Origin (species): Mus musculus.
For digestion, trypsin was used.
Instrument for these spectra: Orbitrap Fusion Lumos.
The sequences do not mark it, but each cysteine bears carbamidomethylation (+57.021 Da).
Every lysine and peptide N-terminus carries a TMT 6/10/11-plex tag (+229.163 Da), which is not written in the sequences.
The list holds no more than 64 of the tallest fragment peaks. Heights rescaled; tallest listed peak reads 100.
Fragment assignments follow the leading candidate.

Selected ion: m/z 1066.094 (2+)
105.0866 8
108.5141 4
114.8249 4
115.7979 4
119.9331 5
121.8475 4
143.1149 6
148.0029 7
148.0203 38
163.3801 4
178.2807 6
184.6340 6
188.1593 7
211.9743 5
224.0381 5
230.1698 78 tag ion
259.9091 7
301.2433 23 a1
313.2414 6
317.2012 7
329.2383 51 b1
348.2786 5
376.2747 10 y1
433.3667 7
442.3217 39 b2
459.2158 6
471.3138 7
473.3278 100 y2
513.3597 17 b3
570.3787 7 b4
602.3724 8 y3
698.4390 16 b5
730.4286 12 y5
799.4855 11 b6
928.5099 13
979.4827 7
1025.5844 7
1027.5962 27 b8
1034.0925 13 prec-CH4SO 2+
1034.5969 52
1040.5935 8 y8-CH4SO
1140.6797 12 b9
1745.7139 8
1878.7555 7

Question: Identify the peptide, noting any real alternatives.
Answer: VLAGQTLDINM[+15.9949]AGEPK (prob. 99%)